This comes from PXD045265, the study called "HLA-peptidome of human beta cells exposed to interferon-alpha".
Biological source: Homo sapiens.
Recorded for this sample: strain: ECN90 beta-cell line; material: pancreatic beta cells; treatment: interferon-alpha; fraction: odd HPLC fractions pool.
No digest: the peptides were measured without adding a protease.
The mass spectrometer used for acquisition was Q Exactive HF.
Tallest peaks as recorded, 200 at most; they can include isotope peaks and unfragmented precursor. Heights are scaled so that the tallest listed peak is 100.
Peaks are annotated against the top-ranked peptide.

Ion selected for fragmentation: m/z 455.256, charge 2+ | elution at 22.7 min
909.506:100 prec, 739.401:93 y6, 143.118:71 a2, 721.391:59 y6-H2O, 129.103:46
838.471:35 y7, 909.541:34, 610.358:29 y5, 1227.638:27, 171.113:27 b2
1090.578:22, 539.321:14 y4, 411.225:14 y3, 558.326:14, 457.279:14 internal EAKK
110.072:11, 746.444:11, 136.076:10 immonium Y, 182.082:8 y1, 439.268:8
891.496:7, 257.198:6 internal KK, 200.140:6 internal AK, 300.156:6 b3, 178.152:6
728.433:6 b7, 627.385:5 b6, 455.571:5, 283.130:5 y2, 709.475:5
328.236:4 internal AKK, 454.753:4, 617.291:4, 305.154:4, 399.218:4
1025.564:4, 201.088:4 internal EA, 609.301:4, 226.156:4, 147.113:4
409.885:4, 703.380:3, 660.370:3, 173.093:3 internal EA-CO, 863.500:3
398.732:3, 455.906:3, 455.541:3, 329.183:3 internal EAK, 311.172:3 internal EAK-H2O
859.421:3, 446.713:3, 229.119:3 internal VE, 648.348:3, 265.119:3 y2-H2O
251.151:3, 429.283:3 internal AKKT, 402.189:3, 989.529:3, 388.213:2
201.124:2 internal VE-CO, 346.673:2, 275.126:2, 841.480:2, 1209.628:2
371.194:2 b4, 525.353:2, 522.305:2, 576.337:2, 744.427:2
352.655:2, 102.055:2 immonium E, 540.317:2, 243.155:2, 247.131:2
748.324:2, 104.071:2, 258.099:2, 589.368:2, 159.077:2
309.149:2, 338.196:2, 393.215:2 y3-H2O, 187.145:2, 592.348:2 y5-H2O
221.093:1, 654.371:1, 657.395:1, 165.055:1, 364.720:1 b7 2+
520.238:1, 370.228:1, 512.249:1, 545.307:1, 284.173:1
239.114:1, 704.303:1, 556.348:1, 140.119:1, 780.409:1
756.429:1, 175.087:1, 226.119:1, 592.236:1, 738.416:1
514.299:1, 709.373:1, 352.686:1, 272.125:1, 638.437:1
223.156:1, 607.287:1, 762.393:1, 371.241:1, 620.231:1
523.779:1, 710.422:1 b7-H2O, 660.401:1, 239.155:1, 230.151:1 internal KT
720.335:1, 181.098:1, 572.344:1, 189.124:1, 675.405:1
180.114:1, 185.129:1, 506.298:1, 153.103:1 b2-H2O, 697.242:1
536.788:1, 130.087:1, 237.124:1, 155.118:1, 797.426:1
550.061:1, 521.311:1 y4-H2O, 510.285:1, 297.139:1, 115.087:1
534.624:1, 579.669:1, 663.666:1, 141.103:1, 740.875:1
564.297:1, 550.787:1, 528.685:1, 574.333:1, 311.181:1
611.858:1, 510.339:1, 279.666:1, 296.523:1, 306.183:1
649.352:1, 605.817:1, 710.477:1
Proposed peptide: AVEAKKTY (99%)
PTMs: none | Elemental formula: C41H68N10O13 | Monoisotopic mass: 908.4967 Da | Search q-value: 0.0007 | Protein: Elongation factor Tu, mitochondrial (TUFM, P49411) | Location: 47-54 | Residues the ladder does not order: none